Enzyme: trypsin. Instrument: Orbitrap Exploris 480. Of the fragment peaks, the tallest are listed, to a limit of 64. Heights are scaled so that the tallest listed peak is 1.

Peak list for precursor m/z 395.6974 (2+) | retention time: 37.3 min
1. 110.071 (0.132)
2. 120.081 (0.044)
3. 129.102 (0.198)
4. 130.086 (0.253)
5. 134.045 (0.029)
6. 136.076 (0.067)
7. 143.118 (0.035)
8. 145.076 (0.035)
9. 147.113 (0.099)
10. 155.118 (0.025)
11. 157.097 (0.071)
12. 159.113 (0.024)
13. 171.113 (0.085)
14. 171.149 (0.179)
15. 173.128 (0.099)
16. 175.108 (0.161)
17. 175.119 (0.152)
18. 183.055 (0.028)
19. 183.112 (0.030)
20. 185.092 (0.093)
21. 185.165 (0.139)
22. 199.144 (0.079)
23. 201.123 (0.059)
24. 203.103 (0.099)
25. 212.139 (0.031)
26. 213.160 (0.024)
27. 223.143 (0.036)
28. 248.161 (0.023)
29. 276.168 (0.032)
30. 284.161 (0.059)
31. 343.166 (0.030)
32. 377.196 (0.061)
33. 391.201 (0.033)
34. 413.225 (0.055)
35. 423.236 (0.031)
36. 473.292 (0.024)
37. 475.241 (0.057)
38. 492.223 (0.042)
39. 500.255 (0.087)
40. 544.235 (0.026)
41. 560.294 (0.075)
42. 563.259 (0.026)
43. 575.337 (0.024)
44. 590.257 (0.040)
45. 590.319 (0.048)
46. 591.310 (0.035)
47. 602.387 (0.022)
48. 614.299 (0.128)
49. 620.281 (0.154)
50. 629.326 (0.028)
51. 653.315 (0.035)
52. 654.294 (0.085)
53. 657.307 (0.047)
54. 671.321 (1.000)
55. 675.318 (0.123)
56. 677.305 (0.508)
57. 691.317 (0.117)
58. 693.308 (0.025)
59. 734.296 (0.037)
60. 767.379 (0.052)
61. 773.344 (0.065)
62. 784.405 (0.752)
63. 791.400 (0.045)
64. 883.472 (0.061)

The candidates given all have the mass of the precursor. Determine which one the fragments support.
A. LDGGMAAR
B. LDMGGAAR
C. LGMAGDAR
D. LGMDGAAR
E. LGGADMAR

The answer is E.

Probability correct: 0.99
Fragment annotation:
y1: 175.119
y3: 377.196
y4: 492.223
y5: 563.259
y6: 620.281
y7: 677.305
b2: 171.113
a2: 143.118